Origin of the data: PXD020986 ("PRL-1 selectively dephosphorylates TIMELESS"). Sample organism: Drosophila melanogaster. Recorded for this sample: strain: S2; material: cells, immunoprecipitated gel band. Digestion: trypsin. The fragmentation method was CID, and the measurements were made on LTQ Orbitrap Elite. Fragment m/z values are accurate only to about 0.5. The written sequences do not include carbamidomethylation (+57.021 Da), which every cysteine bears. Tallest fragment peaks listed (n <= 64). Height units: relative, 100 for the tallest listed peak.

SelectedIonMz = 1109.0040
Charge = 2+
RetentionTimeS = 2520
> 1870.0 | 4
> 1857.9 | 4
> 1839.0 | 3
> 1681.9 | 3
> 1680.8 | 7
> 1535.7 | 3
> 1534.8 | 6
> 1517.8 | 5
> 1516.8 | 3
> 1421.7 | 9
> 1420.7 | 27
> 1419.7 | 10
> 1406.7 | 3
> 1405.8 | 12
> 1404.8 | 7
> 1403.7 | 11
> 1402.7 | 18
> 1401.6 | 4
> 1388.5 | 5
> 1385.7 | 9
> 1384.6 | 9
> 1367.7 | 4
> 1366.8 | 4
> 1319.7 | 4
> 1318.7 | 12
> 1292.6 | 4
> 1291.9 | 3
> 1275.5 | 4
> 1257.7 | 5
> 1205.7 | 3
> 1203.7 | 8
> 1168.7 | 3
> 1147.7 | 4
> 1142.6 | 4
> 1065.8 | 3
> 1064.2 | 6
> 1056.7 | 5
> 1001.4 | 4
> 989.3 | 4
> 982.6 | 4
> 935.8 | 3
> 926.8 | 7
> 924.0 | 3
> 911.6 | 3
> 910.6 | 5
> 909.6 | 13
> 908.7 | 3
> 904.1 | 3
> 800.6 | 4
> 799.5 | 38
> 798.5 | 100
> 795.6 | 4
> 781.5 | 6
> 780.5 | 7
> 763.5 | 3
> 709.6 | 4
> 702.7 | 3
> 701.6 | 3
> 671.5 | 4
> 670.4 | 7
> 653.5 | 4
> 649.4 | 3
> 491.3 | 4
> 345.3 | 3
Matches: {"GYQTSFESNGGYQPPLETNK": "90%"}
Modifications: none | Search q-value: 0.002 | Measured neutral mass: 2215.993 Da | Residues whose order the peaks leave open: G1-S5, F6-N9, G10-Q13, P15-L16, E17-K20
Identified fragments:
y7: 798.5
y7 isotope: 799.5
b13-NH3: 1402.7
y8-NH3: 909.6
b13-NH3 isotope: 1403.7
b13: 1419.7
y11: 1203.7
y15: 1680.8
y7-H2O: 780.5
y8-NH3 isotope: 910.6
y4: 491.3
b13-H2O: 1401.6
y6: 701.6
y3-NH3: 345.3
b17-NH3: 1839.0
y15 isotope: 1681.9